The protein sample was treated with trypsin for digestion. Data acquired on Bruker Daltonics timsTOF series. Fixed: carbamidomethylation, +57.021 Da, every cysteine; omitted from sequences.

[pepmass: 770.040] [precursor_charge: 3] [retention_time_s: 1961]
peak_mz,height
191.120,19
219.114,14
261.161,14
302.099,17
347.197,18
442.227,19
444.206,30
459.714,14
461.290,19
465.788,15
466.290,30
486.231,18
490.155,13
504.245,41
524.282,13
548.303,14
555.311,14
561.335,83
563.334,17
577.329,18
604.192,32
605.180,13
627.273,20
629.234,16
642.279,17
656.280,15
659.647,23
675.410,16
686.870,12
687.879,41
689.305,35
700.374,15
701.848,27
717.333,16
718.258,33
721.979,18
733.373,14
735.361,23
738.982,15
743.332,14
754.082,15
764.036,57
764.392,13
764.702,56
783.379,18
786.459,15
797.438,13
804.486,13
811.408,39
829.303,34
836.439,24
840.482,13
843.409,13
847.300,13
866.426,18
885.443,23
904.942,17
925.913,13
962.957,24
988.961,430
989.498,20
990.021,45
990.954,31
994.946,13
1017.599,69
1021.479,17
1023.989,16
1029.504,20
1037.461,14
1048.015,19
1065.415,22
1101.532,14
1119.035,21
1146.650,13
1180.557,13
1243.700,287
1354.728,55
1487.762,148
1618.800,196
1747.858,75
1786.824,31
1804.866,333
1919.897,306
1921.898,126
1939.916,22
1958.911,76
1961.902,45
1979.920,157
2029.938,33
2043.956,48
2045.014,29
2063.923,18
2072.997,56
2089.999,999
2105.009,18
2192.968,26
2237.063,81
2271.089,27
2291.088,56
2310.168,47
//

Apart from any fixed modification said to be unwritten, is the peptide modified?
No.

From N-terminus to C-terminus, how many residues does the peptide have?
Residue count: 22.

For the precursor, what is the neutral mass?
2307.098 Da. Working: subtract the proton mass 1.00728 from the m/z, then multiply by 3.

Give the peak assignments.
ion	m/z
y5	561.335
y9²⁺	465.788
y10	1017.599
y11	1146.650
y12	1243.700
y13²⁺	686.870
y14	1487.762
y15	1618.800
y16	1747.858
y17	1804.866
y18	1919.897
y19²⁺	988.961
y19³⁺	659.647
y20	2089.999
y21	2237.063
y21²⁺	1119.035
b2	219.114
b5	504.245
b10	1065.415
b19	1961.902
y13-H2O	1354.728
y19-H2O	1958.911
y20-NH3	2072.997
b5-H2O	486.231
a2	191.120
p-H2O³⁺	764.036
FL internal	261.161
DGE internal	302.099
PESK internal	442.227

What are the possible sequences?
AFLGDGEMDEPESKGAITIATR, probability 0.99